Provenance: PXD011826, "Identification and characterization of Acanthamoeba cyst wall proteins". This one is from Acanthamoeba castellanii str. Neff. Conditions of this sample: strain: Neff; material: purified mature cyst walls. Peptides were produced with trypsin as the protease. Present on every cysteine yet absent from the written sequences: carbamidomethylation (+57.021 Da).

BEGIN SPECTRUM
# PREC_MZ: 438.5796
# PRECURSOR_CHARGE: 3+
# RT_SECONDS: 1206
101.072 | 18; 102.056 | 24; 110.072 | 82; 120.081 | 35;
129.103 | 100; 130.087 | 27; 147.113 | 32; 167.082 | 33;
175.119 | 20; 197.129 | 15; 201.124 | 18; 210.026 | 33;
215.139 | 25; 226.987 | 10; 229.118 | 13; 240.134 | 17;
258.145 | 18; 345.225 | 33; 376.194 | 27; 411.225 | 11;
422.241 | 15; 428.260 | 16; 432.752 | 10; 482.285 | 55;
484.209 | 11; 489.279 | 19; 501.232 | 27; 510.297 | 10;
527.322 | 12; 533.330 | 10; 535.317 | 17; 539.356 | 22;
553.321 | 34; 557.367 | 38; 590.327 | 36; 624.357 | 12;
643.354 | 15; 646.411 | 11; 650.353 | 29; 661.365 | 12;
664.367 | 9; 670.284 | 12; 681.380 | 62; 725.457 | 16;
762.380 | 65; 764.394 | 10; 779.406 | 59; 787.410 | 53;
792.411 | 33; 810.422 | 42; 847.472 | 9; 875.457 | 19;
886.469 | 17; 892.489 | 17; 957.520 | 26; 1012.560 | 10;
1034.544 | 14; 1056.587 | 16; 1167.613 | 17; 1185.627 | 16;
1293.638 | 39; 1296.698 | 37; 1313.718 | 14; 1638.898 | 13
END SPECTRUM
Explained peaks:
129.10,y1-H2O+
110.07,imm. H
762.38,b7-NH3+
779.41,b7+
787.41,y6+
120.08,imm. F
147.11,y1+
650.35,y5+
130.09,y1-NH3+
957.52,y8+
102.06,imm. E
875.46,b8-NH3+
258.15,b2+
101.07,imm. Q
886.47,y7+
240.13,b2-H2O+
1167.61,b10+
535.32,y4+
892.49,b8+
1185.63,y10+
1056.59,y9+
422.24,y3+
1313.72,parent+
527.32,b5+
411.23,b4-NH3+
510.30,b5-NH3+
Matches:
#1 KEVAVHDIFQK 99%
Mods: none
Formula: C60H96N16O17
Monoisotopic mass: 1312.7139 Da
Intensity explained: 47%
Bond coverage: 9 of 10
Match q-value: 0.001
Species: Acanthamoeba castellanii
Observed mass: 1312.717 Da
Specificity: one end was not made by the enzyme
Order not fixed by the main ion series: F9-Q10